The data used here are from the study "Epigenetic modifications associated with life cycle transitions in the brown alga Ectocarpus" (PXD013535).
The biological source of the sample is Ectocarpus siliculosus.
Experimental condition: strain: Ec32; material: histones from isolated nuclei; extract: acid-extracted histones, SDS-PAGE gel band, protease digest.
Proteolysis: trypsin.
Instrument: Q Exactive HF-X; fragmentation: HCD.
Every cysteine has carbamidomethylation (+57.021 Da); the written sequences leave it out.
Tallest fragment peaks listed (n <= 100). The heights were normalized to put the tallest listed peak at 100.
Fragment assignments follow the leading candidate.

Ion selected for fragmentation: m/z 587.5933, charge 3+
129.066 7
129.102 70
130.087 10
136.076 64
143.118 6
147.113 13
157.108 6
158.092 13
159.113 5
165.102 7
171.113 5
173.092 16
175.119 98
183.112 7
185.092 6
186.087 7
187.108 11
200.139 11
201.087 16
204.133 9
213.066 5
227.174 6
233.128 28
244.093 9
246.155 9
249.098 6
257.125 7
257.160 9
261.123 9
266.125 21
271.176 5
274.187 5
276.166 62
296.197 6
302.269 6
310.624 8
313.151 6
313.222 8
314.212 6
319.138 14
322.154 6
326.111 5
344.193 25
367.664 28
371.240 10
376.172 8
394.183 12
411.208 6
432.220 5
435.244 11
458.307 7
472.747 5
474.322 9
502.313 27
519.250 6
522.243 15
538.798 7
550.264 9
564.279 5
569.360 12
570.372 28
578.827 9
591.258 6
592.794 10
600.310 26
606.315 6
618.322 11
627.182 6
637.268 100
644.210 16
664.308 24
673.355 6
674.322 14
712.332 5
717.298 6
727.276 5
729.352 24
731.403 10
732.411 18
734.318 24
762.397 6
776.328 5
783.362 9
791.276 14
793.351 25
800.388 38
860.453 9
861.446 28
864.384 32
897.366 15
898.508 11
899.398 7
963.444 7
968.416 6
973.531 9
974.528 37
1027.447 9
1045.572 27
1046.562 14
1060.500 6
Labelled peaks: 136.08 imm(Y); 157.11 y1-H2O; 158.09 y1-NH3; 175.12 y1; 249.10 b2-NH3; 266.13 b2; 310.62 b5-NH3++; 319.14 b5++; 322.15 y2; 367.66 b6++; 371.24 y3-CH4SO; 376.17 b3-H2O; 394.18 b3; 522.24 b4; 550.26 y4; 600.31 y5-CH4SO; 637.27 b5; 664.31 y5; 717.30 b6-NH3; 729.35 y6-CH4SO; 734.32 b6; 776.33 y6-NH3; 793.35 y6; 800.39 y7-CH4SO; 864.38 y7; 968.42 b8; 1027.45 y8; 1060.50 y9-CH4SO
Interpretation: HQQQDPYAENDLM[Oxidation]R
Confidence: firm
Molecular formula: C72H109N23O27S
Error: -0.2 ppm
Protein: EF-hand domain-containing protein (Esi_0211_0003, D7FR63)
Location: 228-241
Neutral mass: 1759.758 Da
Stretches of unproven order: H1-Q2, D11-L12
Looks chimeric with: KAIEIVQDTR (2+, m/z 586.84): 200.14 b2; 276.17 y2; 313.22 b3; 519.25 y4; 618.32 y5; 731.40 y6; 973.53 y8